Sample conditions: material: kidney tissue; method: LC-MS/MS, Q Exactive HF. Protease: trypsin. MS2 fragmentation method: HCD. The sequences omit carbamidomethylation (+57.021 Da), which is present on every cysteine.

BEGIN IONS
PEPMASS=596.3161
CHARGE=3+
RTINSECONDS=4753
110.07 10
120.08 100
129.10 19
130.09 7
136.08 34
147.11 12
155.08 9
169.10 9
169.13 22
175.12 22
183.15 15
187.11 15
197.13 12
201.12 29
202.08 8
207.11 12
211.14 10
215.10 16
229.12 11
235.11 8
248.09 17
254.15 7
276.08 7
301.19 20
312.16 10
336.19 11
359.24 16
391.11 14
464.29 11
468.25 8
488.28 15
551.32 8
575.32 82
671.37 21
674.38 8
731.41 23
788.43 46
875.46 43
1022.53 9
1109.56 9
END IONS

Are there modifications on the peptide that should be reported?
None to report.

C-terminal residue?
R (arginine).

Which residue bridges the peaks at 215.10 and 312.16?
Peak-to-peak difference 97.06; matches proline (P), residue mass 97.05.

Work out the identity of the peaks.
175.12 [y1+ +R], 359.24 [y3+ +LA], 488.28 [y4+ +E], 575.32 [y5+ +S], 674.38 [y6+ +V], 731.41 [y7+ +G], 788.43 [y8+ +G], 875.46 [y9+ +S], 1022.53 [y10+ +F], 1109.56 [y11+ +S], 215.10 [b2+ +VD], 312.16 [b3+ +P], 468.25 [b5+ +VG], 187.11 [a2+], 155.08 [internal GP], 169.13 [internal PV-CO], 183.15 [internal PL-CO], 197.13 [internal PV], 201.12 [internal LS], 202.08 [internal SGG], 207.11 [internal SF-CO], 211.14 [internal PL], 235.11 [internal SF], 254.15 [internal PVG], 464.29 [internal PVGPL], 551.32 [internal PVGPLS], 120.08 [immonium F]

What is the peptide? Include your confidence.
1. VDPVGPLSFSGGVSELAR | 99%

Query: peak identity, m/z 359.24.
The ion y3+ accounts for m/z 359.24: the last 3 residues (LAR), charge 1+.

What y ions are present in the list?
y1, y3, y4, y5, y6, y7, y8, y9, y10 and y11.